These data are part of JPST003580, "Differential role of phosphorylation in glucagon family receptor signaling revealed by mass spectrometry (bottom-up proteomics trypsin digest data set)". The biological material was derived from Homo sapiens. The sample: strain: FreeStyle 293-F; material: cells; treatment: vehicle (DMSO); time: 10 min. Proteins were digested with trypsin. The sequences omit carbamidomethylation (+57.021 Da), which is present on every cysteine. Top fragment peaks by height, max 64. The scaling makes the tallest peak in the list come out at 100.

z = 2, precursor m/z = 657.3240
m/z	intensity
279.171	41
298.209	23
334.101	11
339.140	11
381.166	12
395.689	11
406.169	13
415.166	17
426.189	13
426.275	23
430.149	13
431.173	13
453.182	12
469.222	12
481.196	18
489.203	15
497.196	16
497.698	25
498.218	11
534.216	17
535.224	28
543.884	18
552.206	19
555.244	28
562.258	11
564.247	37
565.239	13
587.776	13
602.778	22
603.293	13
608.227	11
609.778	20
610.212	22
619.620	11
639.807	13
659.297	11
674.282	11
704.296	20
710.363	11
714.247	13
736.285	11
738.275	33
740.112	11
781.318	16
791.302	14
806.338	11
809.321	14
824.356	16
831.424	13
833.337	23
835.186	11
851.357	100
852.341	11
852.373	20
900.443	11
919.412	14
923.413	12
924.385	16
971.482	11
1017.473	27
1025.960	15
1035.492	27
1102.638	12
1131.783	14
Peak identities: 851.357 b8 | 279.171 y2 | 738.275 b7 | 1035.492 b10 | 1017.473 b10-H2O | 298.209 internal-AII | 833.337 b8-H2O | 610.212 b5 | 900.443 b9-CH4SO | 334.101 b3 | 971.482 b10-CH4SO
Top hit: GM(ox)EFEGAIIALF
Conf.: low, 60%
Alternatives: none found